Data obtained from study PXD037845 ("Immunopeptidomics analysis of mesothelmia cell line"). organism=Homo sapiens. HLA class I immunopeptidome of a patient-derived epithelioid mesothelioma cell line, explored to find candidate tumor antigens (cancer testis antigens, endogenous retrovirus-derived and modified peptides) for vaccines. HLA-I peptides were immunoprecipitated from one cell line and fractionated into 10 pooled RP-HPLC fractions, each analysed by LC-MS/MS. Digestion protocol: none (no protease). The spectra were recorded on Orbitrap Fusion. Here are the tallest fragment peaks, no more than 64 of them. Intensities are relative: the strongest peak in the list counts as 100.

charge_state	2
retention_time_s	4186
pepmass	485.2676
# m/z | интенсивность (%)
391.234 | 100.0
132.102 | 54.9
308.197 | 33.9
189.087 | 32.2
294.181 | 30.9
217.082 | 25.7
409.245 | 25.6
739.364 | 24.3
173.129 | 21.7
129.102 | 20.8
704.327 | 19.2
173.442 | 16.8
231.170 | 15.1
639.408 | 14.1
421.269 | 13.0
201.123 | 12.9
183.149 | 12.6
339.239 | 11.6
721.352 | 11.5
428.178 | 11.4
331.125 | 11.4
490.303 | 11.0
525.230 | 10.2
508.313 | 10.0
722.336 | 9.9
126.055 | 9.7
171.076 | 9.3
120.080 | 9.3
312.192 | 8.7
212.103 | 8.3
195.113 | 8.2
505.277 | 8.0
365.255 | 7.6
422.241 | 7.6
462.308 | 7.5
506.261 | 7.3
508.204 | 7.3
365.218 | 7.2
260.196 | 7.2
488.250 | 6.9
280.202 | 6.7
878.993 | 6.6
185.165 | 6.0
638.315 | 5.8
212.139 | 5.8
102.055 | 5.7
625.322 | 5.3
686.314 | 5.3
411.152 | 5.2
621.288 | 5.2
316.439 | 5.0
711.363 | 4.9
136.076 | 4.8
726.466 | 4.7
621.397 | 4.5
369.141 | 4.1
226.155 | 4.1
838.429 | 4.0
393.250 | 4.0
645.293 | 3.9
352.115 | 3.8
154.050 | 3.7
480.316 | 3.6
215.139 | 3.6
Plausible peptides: {"SENPPLTVI": 0.99}
PTMs: none
Chemical formula: C43H72N10O15
Calculated monoisotopic mass: 968.5179 Da
Error: +2.9 ppm
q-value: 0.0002
Assigned peaks: 102.055 [imm E]; 132.102 [y1]; 189.087 [a2]; 217.082 [b2]; 231.170 [y2]; 294.181 [internal PLT-H2O]; 308.197 [internal PPL]; 312.192 [internal PLT]; 331.125 [b3]; 409.245 [internal PPLT]; 411.152 [b4-NH3]; 422.241 [internal NPPL]; 428.178 [b4]; 508.204 [b5-NH3]; 508.313 [internal PPLTV]; 525.230 [b5]; 621.288 [b6-NH3]; 621.397 [y6-H2O]; 638.315 [b6]; 639.408 [y6]; 711.363 [a7]; 721.352 [b7-H2O]; 722.336 [b7-NH3]; 739.364 [b7]; 838.429 [b8]